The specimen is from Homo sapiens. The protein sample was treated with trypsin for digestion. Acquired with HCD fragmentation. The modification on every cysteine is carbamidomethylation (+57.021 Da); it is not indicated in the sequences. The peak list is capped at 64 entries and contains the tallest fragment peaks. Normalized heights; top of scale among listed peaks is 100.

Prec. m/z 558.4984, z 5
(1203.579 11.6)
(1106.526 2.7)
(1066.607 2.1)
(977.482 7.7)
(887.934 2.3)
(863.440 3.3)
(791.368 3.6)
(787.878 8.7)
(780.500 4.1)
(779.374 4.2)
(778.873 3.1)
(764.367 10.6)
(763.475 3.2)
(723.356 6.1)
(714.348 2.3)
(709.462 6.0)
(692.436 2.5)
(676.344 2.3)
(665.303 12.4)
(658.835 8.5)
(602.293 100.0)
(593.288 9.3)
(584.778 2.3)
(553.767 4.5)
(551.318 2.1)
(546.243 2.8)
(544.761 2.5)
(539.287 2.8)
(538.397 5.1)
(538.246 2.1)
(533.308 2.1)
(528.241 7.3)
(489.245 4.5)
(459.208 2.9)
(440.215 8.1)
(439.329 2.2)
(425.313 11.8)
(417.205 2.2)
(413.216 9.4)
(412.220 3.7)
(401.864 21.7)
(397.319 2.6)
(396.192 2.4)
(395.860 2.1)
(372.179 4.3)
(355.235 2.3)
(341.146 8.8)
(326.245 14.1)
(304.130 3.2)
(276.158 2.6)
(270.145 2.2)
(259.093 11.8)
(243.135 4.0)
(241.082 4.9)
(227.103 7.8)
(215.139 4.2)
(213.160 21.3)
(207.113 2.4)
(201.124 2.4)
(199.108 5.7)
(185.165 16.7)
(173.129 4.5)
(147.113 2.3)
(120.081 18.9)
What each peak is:
y1 +K: 147.11
y2 +E: 276.16
y3 +H: 413.22
y3 2+: 207.11
y4 +D: 528.24
y5 +H: 665.30
y6 +V: 764.37
y7 +V: 863.44
y8 +N: 977.48
y8 2+: 489.25
y9 +E: 1106.53
y9 2+: 553.77
y10 +P: 1203.58
y10 2+: 602.29
y10 3+: 401.86
y11 2+ +I: 658.84
y12 2+ +E: 723.36
y13 2+ +E: 787.88
y15 2+ +SI: 887.93
b2 +VL: 213.16
b3 +I: 326.25
b4 +V: 425.31
b5 +L: 538.40
b7 +NG: 709.46
b8 +A: 780.50
y3-NH3: 396.19
y9-H2O 2+: 544.76
y10-H2O 2+: 593.29
y12-H2O 2+: 714.35
y13-H2O 2+: 778.87
b7-NH3: 692.44
b8-NH3: 763.48
a2: 185.17
a4: 397.32
int(SI-CO): 173.13
int(PE-CO): 199.11
int(SI): 201.12
int(IE-CO): 215.14
int(PE): 227.10
int(EE-H2O): 241.08
int(IE): 243.14
int(EE): 259.09
int(PEN): 341.15
int(IEE): 372.18
int(LIVL): 439.33
int(PENV): 440.22
int(SIEE): 459.21
int(PENVV): 539.29
int(PENVVH): 676.34
immonium F: 120.08
y13-H2O 2+ isotope: 779.37
Proposed peptides: {"VLIVLNGAFSSIEEIPENVVHDHEK": 0.99}
Modifications: none | Formula: C125H198N32O40 | Precursor mass error: +4.0 ppm | Matched intensity: 93% | Backbone bonds with an ion: 20 of 24 | Protein match: Carbohydrate sulfotransferase 10 (CHST10, O43529) | Residues: 137-161 | Organism: Homo sapiens | Neutral mass: 2787.456 Da